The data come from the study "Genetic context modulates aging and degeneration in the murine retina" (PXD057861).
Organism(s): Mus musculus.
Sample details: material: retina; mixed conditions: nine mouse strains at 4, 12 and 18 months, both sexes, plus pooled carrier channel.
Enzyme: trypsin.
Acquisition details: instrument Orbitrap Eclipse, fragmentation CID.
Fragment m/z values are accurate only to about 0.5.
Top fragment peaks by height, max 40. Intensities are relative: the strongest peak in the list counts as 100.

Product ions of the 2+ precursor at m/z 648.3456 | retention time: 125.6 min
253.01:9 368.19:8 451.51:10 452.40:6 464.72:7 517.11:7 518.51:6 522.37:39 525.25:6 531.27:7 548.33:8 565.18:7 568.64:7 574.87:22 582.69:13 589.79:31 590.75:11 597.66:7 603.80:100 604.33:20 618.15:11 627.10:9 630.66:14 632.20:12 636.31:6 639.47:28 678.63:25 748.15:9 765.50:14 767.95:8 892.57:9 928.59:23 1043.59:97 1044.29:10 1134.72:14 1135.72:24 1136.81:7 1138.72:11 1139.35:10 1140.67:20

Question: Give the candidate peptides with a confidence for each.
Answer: (tmtpro)-LFLSYDYA [0.99]

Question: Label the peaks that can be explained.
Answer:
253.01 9 y2
368.19 8 y3
451.51 10 ?
452.40 6 ?
464.72 7 ?
517.11 7 ?
518.51 6 ?
522.37 39 ?
525.25 6 ?
531.27 7 y4
548.33 8 b2-NH3
565.18 7 b2
568.64 7 ?
574.87 22 ?
582.69 13 ?
589.79 31 ?
590.75 11 ?
597.66 7 ?
603.80 100 ?
604.33 20 ?
618.15 11 y5
627.10 9 ?
630.66 14 ?
632.20 12 ?
636.31 6 ?
639.47 28 parent-H2O 2+
678.63 25 b3
748.15 9 ?
765.50 14 b4
767.95 8 ?
892.57 9 ?
928.59 23 b5
1043.59 97 b6
1044.29 10 ?
1134.72 14 ?
1135.72 24 ?
1136.81 7 ?
1138.72 11 ?
1139.35 10 ?
1140.67 20 ?

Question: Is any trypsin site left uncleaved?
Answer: It has none.

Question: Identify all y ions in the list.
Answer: y2, y3, y4 and y5.

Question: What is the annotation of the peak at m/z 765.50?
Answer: Ion: b4. m/z: 765.50. Corresponds to the first 4 residues (LFLS), charge 1+.